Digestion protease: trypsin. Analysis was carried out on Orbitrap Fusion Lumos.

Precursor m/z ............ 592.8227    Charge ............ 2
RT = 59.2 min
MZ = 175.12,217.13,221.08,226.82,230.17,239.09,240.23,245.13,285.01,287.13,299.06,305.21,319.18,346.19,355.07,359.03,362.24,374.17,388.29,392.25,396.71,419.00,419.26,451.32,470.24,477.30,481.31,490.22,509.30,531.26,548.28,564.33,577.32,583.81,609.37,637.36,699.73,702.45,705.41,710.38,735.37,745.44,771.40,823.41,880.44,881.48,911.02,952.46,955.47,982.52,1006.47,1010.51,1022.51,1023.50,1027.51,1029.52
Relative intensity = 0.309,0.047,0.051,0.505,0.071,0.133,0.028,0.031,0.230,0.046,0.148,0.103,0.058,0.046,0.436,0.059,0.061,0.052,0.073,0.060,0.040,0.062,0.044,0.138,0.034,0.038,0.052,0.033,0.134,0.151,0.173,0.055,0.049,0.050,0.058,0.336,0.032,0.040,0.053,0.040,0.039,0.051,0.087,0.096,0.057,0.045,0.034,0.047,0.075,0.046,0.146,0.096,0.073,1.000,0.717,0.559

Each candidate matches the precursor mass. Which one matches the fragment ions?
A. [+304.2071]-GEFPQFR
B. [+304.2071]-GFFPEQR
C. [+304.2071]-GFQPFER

Answer: C
In terms of matched b and y ions, the counts are 4 for A, 5 for B and 7 for C.

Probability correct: 0.95
Peak assignments: 175.12 -> y1, 287.13 -> y2-NH3, 305.21 -> tag ion, 362.24 -> b1, 374.17 -> internal PFE, 481.31 -> a2, 509.30 -> b2, 531.26 -> y4-NH3, 548.28 -> y4, 583.81 -> prec-H2O^2, 609.37 -> a3, 637.36 -> b3, 823.41 -> y6, 881.48 -> b5